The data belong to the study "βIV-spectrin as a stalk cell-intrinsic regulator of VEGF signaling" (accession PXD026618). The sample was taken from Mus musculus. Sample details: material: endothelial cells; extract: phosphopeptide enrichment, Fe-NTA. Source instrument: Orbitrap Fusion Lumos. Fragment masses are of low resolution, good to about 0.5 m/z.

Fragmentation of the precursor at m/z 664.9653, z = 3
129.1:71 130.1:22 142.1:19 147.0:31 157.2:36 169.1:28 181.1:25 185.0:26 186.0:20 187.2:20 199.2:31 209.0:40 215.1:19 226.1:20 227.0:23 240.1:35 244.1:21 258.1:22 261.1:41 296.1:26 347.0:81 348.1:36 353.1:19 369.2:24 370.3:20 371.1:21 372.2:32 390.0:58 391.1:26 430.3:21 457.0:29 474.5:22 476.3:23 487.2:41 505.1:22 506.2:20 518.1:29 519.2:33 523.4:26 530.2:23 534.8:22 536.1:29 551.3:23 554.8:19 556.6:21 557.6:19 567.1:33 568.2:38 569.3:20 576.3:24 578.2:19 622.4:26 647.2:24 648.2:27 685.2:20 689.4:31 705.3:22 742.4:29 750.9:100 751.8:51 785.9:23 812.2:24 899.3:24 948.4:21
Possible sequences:
#1 EPVPS[Phospho]AAEGKEELADENK, 99%
Mods: phosphorylation on S5
Monoisotopic mass: 1991.8725 Da
Error: +0.8 ppm
Protein: Caveolae-associated protein 2 (Cavin2, Q63918)
Order not fixed by the main ion series: E1-P2, V3-P4, S5-E8, G9-E12
Annotated peaks:
129.1,y1-H2O+
147.0,y1+
199.2,a2+
209.0,b2-H2O+
227.0,b2+
261.1,y2+
390.0,y3+
505.1,y4+
567.1,y10++
576.3,y5+
689.4,y6+
785.9,y14++
948.4,b10-H3PO4+